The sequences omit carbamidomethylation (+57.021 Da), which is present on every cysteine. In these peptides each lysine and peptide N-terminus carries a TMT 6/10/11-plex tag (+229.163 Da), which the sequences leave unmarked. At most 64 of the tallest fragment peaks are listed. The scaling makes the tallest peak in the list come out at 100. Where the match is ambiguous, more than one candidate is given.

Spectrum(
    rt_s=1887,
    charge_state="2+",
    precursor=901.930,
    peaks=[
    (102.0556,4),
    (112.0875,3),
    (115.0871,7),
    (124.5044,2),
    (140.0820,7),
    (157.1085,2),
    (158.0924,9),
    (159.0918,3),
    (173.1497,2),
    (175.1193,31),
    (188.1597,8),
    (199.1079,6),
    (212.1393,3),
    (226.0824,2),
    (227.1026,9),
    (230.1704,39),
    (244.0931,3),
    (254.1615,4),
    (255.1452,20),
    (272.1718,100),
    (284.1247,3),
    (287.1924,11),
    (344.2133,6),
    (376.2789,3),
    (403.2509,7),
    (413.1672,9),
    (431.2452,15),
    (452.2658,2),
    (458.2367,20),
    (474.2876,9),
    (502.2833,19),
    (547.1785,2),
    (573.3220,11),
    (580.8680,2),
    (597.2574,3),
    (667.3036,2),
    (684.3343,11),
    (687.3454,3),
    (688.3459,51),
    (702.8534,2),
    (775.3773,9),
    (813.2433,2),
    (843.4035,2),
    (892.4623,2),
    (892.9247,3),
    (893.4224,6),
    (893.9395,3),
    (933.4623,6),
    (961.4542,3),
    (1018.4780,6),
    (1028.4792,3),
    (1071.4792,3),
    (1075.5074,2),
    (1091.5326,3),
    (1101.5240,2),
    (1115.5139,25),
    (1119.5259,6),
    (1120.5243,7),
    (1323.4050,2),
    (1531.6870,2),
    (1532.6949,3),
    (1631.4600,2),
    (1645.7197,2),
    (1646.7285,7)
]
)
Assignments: 175.1193 -> y1 | 272.1718 -> y2 | 458.2367 -> y4 | 684.3343 -> y6 | 1028.4792 -> y9 | 1115.5139 -> y10 | 287.1924 -> b1 | 344.2133 -> b2 | 431.2452 -> b3 | 502.2833 -> b4 | 573.3220 -> b5 | 688.3459 -> b6 | 775.3773 -> b7 | 961.4542 -> b8 | 1018.4780 -> b9 | 1119.5259 -> b10 | 1531.6870 -> b14 | 157.1085 -> y1-H2O | 158.0924 -> y1-NH3 | 254.1615 -> y2-H2O | 255.1452 -> y2-NH3 | 667.3036 -> y6-NH3 | 1101.5240 -> b10-H2O | 403.2509 -> a3 | 474.2876 -> a4 | 933.4623 -> a8 | 1091.5326 -> a10 | 892.9247 -> prec-H2O++ | 893.4224 -> prec-NH3++ | 199.1079 -> internal-TP | 227.1026 -> internal-PE | 284.1247 -> internal-PEG | 413.1672 -> internal-PEGE | 102.0556 -> immonium E | 112.0875 -> immonium R-NH3 | 159.0918 -> immonium W | 230.1704 -> whole tag | 1120.5243 -> b10 13C | 1532.6949 -> b14 13C
Call: GGSAADSWGTPEGEPR (high)
PTMs: only the fixed ones | Formula: C73[13C]4H116N21[15N]O28 | Calculated mass: 1801.8434 Da | Explained intensity: 86% | Cleavages seen: 13 of 15 | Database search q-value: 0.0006 | Source protein: RIKEN cDNA 2310009B15 gene (2310009B15Rik, A0A0A6YWI4) | Residues: 41-56 | Taxon: Mus musculus | Precursor neutral mass: 1801.845 Da | Residues the ladder does not order: P11-E12, G13-E14

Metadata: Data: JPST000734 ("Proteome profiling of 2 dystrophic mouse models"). Sample: Mus musculus. The sample: strain: C57BL/6 background; material: tibialis anterior muscle; health: mixed: healthy and Duchenne muscular dystrophy models; multiplexed genotypes: wild type, mdx, mdx52 (3 mice each); fraction: IEF fraction 23. The digest was prepared with trypsin. How were the spectra acquired? On Q Exactive, using HCD.